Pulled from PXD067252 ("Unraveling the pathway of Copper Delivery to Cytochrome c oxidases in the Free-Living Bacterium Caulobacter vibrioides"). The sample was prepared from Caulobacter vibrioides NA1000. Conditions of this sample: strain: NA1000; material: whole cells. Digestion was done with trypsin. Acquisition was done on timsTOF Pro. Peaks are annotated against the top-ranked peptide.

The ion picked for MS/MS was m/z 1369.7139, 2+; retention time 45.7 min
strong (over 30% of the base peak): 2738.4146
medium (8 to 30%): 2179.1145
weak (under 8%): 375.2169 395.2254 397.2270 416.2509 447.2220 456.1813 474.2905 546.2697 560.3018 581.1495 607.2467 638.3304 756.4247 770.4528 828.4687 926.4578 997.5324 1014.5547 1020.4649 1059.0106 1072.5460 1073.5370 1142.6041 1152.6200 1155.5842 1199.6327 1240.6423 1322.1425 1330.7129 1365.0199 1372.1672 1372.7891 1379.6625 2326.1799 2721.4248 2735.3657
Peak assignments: 474.2905 y4 | 756.4247 y7 | 1072.5460 y10 | 2179.1145 y20 | 2326.1799 y21 | 560.3018 b5 | 770.4528 b7 | 395.2254 b4-H2O | 2738.4146 parent
Candidate: EVIAFPLNQQGQDLLMNAPANVLDK, 0.90
Modifications: none
Matched intensity: 74%
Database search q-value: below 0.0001
Protein match: Aspartate--tRNA(Asp/Asn) ligase (aspS, Q9A734)
Position in protein: 570-594
Protein's organism: Caulobacter vibrioides
Observed mass: 2737.413 Da